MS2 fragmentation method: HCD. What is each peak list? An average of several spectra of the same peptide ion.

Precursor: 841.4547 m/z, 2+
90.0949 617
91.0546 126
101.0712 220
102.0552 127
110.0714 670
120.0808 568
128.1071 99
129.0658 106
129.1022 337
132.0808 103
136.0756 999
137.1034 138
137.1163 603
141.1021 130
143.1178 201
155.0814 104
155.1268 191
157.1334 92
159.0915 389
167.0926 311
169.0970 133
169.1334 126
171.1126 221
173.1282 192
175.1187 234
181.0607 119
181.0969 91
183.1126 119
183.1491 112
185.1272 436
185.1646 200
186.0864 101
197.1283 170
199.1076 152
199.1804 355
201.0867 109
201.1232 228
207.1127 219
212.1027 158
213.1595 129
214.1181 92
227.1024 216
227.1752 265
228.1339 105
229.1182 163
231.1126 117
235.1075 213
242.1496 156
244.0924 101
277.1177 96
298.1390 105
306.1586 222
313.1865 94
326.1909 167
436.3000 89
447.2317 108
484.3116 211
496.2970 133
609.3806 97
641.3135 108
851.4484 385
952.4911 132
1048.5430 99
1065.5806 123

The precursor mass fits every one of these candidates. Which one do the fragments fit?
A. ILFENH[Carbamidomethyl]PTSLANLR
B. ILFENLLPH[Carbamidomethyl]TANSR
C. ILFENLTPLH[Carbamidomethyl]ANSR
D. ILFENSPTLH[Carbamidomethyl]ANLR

Best fit: C
A count of matched b and y ions gives 3 for A, 5 for B, 7 for C and 3 for D.

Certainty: 99%
Identified fragments: 110.0714 imm H; 120.0808 imm F; 851.4484 y7; 199.1804 a2; 227.1752 b2; 175.1187 y1; 952.4911 y8; 102.0552 imm E; 1065.5806 y9; 641.3135 y5; 447.2317 y4